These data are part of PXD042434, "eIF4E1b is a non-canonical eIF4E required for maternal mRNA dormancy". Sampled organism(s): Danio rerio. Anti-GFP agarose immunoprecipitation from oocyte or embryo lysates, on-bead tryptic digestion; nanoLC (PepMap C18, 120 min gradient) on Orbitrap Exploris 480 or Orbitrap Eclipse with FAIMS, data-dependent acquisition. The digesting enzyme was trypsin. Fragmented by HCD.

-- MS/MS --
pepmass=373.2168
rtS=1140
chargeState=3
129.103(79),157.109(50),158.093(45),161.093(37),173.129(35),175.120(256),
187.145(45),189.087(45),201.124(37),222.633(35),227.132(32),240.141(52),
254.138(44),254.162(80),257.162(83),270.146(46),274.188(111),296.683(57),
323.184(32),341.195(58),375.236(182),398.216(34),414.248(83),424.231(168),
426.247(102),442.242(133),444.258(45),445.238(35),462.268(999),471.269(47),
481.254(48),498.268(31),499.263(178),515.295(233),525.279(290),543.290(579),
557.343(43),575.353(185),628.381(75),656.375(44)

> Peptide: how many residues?
A total of 10 residues.

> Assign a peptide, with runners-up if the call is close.
* RPSTTISTVR, 99%

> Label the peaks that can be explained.
157.11  y1-H2O+
158.09  y1-NH3+
161.09  internal ST-CO
173.13  internal IS-CO
175.12  y1+
189.09  internal ST
201.12  internal IS
222.63  y4-H2O++
254.16  b2+
257.16  y2-NH3+
274.19  y2+
323.18  b3-H2O+
341.20  b3+
375.24  y3+
414.25  a4+
424.23  b4-H2O+
442.24  b4+
444.26  y4-H2O+
445.24  y4-NH3+
462.27  y4+
515.30  a5+
525.28  b5-H2O+
543.29  b5+
557.34  y5-H2O+
575.35  y5+
628.38  a6+
656.38  b6+

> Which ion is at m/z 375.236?
The ion y3+ gives the peak at m/z 375.236; it corresponds to the last 3 residues (TVR), charge 1+.